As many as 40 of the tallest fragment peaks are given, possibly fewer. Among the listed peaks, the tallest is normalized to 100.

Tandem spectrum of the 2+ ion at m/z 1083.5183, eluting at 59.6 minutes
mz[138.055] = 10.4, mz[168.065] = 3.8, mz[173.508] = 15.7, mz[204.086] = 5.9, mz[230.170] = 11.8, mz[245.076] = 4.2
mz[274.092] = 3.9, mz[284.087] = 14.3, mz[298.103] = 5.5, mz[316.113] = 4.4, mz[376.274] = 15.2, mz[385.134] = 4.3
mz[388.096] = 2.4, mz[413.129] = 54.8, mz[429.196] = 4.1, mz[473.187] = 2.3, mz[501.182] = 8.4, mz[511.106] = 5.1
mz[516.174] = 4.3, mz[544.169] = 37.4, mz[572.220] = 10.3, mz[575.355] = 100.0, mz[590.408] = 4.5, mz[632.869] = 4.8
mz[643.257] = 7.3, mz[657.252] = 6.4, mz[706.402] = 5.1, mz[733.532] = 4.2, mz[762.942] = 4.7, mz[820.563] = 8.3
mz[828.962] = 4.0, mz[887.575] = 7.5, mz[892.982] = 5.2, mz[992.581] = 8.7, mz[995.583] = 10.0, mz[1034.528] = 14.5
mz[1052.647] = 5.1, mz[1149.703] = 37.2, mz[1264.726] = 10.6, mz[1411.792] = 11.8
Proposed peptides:
- [+42.0106]-S[+79.9663]GDEMIFDPTMSK[+229.1629]K[+229.1629]: 99%
Mods: acetylation on the N-terminus, phosphorylation on S1, a TMT 6/10/11-plex tag on K13 and a TMT 6/10/11-plex tag on K14
Precursor mass error: +1.3 ppm
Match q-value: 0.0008
Measured neutral mass: 2165.022 Da
Order not fixed by the main ion series: S1-D3, T10-M11
Annotated peaks:
230.170 cleaved tag
245.076 int DE
284.087 b3-H3PO4
376.274 y1
413.129 b4-H3PO4
511.106 b4
544.169 b5-H3PO4
632.869 y7++
657.252 b6-H3PO4
706.402 y8++
733.532 y2
762.942 y9++
820.563 y3
892.982 y11++
1034.528 prec-H3PO4++
1052.647 y5
1149.703 y6
1264.726 y7
1411.792 y8

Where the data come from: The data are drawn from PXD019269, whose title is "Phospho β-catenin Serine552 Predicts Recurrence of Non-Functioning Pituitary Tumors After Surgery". The sample material stems from Homo sapiens. Sample conditions: material: pituitary tumour tissue; clinical group: non-functioning pituitary tumour; extract: TiO2 phosphopeptide enrichment; tmt channels: non-invasive/non-recurrent (126), invasive (127, 129), recurrent (130); fraction: bRPLC fraction 2. Enzyme used for proteolysis: trypsin. Spectra were recorded on LTQ Orbitrap using HCD fragmentation.